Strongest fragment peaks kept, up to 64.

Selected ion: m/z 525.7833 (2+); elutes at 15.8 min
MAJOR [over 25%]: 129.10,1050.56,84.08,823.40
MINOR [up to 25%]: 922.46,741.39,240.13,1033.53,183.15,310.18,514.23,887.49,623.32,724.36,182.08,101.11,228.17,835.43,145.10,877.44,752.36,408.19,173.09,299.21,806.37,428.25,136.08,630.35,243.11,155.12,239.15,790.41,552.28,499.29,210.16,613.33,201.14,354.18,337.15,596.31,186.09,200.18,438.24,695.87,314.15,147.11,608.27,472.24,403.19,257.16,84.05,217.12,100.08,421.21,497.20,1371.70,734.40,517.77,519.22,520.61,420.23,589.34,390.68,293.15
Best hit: KVAEANQKY (99%)
PTMs: none | Cleavages seen: 8 of 8 | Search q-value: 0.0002 | Protein: U4/U6 small nuclear ribonucleoprotein Prp31 (PRPF31, Q8WWY3) | Observed mass: 1049.552 Da
Assigned peaks: precursor at 1050.56; imm K-NH3 at 84.08; y7 at 823.40; y8 at 922.46; b7 at 741.39; y2 at 310.18; y5 at 623.32; b7-NH3 at 724.36; y1 at 182.08; a1 at 101.11; b2 at 228.17; y6 at 752.36; b3 at 299.21; y7-NH3 at 806.37; b4 at 428.25; imm Y at 136.08; y4 at 552.28; b5 at 499.29; b2-H2O at 210.16; b6 at 613.33; b6-NH3 at 596.31; a2 at 200.18; y3 at 438.24; ANQ internal at 314.15; y7-H2O++ at 403.19; imm E-H2O at 84.05; y3-NH3 at 421.21; y3-H2O at 420.23; y2-NH3 at 293.15

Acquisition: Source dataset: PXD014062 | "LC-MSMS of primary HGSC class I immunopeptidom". The sample was prepared from Homo sapiens. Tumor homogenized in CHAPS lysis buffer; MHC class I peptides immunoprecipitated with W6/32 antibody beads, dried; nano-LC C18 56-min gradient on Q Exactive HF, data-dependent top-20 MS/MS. Recorded for this sample: material: ovarian tumor tissue; clinical group: high-grade serous ovarian carcinoma; extract: MHC class I immunoprecipitated peptides (W6/32). The samples were not digested with a protease. Run on Q Exactive HF.